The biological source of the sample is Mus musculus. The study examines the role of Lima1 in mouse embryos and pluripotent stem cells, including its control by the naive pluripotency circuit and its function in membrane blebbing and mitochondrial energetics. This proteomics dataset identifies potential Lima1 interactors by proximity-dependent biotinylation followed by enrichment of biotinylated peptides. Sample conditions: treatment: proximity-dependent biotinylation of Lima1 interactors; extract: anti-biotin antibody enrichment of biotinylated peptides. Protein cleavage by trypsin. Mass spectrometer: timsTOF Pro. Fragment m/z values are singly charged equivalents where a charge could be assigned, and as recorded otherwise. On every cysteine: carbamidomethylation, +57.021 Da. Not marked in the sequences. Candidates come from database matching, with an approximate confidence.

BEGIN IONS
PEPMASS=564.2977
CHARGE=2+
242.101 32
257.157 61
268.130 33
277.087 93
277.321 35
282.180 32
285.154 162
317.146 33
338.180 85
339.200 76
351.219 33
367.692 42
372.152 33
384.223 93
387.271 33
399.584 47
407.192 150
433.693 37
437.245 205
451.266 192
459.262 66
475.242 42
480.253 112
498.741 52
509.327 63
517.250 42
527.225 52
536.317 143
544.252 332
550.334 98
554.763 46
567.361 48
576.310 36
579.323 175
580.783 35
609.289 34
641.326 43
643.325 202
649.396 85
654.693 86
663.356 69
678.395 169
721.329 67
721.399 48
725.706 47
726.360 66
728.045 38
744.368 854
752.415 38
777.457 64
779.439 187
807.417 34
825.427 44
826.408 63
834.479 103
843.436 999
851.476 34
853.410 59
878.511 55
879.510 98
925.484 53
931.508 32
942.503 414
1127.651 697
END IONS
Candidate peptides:
- GQVVTVHLQM(ox), 0.99
PTMs: oxidation on M10; Chemical formula: C48H82N14O15S; Error: +0.3 ppm; Matched intensity: 61%; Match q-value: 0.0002; Species: Mus musculus; Order taken from the database: G1-Q2, Q9-M10
Matched peaks: 407.192 -> y(3) | 544.252 -> y(4) | 643.325 -> y(5) | 744.368 -> y(6) | 843.436 -> y(7) | 942.503 -> y(8) | 285.154 -> b(3) | 384.223 -> b(4) | 721.399 -> b(7) | 834.479 -> b(8) | 277.087 -> y(2)-17 | 480.253 -> y(4)-64 | 527.225 -> y(4)-17 | 579.323 -> y(5)-64 | 726.360 -> y(6)-18 | 779.439 -> y(7)-64 | 825.427 -> y(7)-18 | 826.408 -> y(7)-17 | 878.511 -> y(8)-64 | 925.484 -> y(8)-17 | 268.130 -> b(3)-17 | 257.157 -> a(3) | 338.180 -> int TVH | 451.266 -> int TVHL